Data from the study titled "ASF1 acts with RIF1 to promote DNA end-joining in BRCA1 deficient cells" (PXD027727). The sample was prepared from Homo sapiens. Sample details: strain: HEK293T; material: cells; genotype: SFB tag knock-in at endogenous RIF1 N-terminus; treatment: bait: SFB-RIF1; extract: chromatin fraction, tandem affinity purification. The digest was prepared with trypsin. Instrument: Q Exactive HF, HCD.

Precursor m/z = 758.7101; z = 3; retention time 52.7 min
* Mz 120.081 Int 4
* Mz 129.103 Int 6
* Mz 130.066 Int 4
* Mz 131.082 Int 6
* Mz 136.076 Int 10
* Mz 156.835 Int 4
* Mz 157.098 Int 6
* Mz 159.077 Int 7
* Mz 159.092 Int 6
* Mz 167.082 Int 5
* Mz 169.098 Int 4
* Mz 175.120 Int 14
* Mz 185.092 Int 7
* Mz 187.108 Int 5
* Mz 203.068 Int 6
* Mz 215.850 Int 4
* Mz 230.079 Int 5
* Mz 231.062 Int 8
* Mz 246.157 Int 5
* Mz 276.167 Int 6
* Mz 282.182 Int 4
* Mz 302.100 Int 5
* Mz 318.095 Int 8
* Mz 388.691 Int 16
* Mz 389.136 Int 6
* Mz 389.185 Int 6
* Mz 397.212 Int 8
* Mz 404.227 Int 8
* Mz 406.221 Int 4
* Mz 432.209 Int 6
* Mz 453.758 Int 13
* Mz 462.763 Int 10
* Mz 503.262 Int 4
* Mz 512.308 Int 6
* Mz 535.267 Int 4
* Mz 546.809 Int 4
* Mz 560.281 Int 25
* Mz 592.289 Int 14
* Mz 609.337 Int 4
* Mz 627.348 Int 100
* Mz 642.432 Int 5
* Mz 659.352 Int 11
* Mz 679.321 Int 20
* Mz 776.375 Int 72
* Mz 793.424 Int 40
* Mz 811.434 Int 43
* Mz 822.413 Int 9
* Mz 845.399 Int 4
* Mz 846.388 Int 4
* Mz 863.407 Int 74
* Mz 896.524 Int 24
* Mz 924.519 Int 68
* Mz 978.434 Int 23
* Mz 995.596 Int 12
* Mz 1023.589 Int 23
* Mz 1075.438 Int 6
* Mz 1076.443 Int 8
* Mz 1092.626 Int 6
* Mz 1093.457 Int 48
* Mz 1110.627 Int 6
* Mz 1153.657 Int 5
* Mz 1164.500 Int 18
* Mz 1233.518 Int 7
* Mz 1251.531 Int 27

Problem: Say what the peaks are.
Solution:
y1 +R	175.12
y2 +T	276.17
y3 +Q	404.23
y4 +M	535.27
y5 +G	592.29
y6 +S	679.32
y7 +P	776.38
y7^2+	388.69
y8 +S	863.41
y8^2+	432.21
y9 +D	978.43
y10 +N(deam)	1093.46
y11 +A	1164.50
y12 +S	1251.53
b5	627.35
b7 +PS	811.43
b7^2+	406.22
b8 +L	924.52
b8^2+	462.76
b9 +V	1023.59
b10 +S	1110.63
y8-18	845.40
y8-17	846.39
y10-17	1076.44
y12-18	1233.52
b5-18	609.34
b7-18	793.42
b7-18^2+	397.21
b8-18^2+	453.76
b10-18^2+	546.81
a8	896.52
a9	995.60
int SA-28	131.08
int PS-28	157.10
int SA	159.08
int PS-18	167.08
int VS-18	169.10
int PS	185.09
int VS	187.11
int DS	203.07
int N(deam)D	231.06
int AN(deam)D	302.10
int N(deam)DS	318.10

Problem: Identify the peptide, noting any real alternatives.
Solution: LRELDPSLVSAN(deam)DSPSGMQTR - secure

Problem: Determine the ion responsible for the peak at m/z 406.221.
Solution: At m/z 406.221 the ion is b7^2+, which denotes the first 7 residues (LRELDPS), charge 2+.

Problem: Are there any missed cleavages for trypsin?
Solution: Cleavage did not occur after R2; the total is 1.